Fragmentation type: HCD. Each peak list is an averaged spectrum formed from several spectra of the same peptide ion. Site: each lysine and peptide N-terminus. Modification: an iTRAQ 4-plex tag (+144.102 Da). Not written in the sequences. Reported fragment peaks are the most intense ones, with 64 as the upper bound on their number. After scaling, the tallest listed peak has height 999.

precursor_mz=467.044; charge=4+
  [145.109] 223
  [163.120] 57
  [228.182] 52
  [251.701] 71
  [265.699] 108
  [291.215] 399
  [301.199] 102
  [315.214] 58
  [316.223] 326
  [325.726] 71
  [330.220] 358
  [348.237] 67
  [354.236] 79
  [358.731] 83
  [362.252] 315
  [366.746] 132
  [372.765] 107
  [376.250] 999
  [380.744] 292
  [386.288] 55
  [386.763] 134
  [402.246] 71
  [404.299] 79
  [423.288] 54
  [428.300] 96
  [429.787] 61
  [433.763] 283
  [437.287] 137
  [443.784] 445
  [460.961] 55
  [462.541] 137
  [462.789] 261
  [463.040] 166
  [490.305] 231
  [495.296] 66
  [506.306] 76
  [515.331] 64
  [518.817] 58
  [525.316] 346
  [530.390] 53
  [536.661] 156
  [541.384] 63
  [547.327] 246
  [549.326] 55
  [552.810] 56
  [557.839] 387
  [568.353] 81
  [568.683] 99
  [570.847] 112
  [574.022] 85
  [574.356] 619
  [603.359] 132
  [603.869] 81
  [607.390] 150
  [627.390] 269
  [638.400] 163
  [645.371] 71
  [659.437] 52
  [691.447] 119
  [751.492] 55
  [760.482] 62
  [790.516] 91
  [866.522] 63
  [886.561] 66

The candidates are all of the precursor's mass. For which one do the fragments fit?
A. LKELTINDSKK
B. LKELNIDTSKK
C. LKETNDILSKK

Choose B, LKELNIDTSKK. Ion matches (b and y): 11 for A, 18 for B and 11 for C.

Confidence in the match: very strong
Marked peaks:
y1 291.22
y3++ 325.73
y4 751.49
y4++ 376.25
y5 866.52
y5++ 433.76
y6++ 490.31
y7++ 547.33
y8++ 603.87
y10+++ 536.66
b2 530.39
b2++ 265.70
b3 659.44
b3++ 330.22
b4++ 386.76
b5 886.56
b5++ 443.78
b7++ 557.84
b7-NH3++ 549.33
precursor-H2O++++ 462.54
precursor-NH3++++ 462.79
internal KE 402.25
internal KEL 515.33
cleaved tag 145.11
precursor-NH3++++ iso1 463.04